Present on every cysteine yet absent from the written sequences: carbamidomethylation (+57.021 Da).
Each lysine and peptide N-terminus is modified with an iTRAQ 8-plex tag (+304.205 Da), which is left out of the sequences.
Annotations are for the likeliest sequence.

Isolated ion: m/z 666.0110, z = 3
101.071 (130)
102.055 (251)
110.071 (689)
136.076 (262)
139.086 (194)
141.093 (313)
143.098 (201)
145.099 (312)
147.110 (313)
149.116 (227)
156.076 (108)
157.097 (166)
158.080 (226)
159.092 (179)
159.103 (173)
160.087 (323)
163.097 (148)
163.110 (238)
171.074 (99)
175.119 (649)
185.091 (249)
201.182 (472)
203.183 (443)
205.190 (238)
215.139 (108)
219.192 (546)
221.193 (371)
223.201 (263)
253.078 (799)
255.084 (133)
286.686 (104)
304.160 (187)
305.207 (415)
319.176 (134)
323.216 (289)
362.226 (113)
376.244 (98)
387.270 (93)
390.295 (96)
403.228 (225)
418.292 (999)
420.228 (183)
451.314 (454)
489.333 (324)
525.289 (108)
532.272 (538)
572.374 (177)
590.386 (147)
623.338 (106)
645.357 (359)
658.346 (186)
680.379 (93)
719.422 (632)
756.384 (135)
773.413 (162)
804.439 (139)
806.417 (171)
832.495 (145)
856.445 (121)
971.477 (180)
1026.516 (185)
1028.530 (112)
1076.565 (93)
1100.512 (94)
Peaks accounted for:
mz,ion
418.292,b1
175.119,y1
719.422,b4
532.272,y4
645.357,y5
489.333,b2
102.055,immonium E
403.228,y3
304.160,y2
971.477,y8-64
572.374,b3-18
773.413,y6
590.386,b3
832.495,b5
756.384,y6-17
101.071,immonium Q
856.445,y7-64
390.295,a1
1100.512,y9-64
1076.565,b7
Candidate peptides: {"IATELEDM[Oxidation]QIEVER": "high"}
Mods: oxidation on M8
Formula: C77[13C]7H142N21[15N]O31S
Calculated mass: 1995.0137 Da
Error: -1.3 ppm
Explained intensity: 34%
Bond coverage: 12 of 13
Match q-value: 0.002
Organism: Penaeus vannamei
Observed mass: 1995.011 Da
Order not shown by the fragments: E6-D7

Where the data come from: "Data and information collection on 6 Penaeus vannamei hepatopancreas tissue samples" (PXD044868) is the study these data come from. The sample was prepared from Penaeus vannamei. Sample details: material: hepatopancreas; treatment: white spot syndrome virus infection; time: 12 h post infection. The proteins had been digested by trypsin. Run on Q Exactive HF.